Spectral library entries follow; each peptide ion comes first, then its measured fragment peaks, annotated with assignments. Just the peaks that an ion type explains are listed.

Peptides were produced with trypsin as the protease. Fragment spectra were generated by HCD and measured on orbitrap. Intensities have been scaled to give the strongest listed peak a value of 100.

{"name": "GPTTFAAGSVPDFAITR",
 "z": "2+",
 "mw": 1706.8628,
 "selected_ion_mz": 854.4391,
 "data": [[120.0809,24.6,"Imm-F"],[155.0815,25.8,"b2"],[175.1187,16.1,"y1"],[228.1368,14.0,"a3"],[238.1192,32.1,"b3-18"],[607.3513,20.6,"y5"],[628.2966,19.3,"b7-18"],[819.4411,81.7,"y7"],[1005.5187,28.1,"y9"],[1062.5637,100.0,"y10"],[1133.5878,91.4,"y11"],[1204.6477,76.8,"y12"],[1351.7065,41.9,"y13"]]}
ID confidence: 0.99